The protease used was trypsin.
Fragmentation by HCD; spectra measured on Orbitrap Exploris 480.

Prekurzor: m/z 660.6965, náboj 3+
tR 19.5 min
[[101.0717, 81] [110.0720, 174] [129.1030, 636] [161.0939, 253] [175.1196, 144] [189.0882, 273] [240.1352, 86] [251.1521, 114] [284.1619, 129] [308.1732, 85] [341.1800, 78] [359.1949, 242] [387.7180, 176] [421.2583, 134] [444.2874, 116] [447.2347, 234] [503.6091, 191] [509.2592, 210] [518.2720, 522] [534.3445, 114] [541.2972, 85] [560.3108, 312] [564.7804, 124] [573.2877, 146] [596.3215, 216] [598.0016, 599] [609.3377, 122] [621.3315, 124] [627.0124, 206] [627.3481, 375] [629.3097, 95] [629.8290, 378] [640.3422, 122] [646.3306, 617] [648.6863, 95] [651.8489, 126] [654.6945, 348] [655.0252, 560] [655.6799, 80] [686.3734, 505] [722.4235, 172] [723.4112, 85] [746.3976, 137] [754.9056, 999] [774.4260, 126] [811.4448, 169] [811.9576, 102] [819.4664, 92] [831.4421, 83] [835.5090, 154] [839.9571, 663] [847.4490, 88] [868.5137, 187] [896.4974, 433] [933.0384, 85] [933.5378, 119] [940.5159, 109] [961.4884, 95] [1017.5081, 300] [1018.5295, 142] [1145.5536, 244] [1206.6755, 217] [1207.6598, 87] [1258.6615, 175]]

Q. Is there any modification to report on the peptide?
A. No, nothing to report.

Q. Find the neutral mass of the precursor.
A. By the relation M = (m/z − 1.00728) × 3, M is 1979.068 Da.

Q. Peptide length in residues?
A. 19 amino acid residues.

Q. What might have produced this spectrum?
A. TSLGLHLIQGGEKQASGQR (0.99)

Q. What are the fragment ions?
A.
immonium Q	101.0717
immonium H	110.0720
a2	161.0939
y1	175.1196
b2	189.0882
LH internal	251.1521
b3-H2O	284.1619
GLH internal	308.1732
b4-H2O	341.1800
b4	359.1949
y7++	387.7180
LGLH internal	421.2583
y4	447.2347
y10++	509.2592
y5	518.2720
y16+++	560.3108
y11-NH3++	564.7804
y11++	573.2877
y17+++	598.0016
b6	609.3377
y18+++	627.0124
y18+++ iso1	627.3481
y6-NH3	629.3097
y12++	629.8290
y6	646.3306
precursor-H2O+++	654.6945
precursor-NH3+++	655.0252
y13++	686.3734
b7	722.4235
y14-NH3++	746.3976
y14++	754.9056
y7	774.4260
y15++	811.4448
y16-NH3++	831.4421
b8	835.5090
y16++	839.9571
y17++	896.4974
y10	1017.5081
y12	1258.6615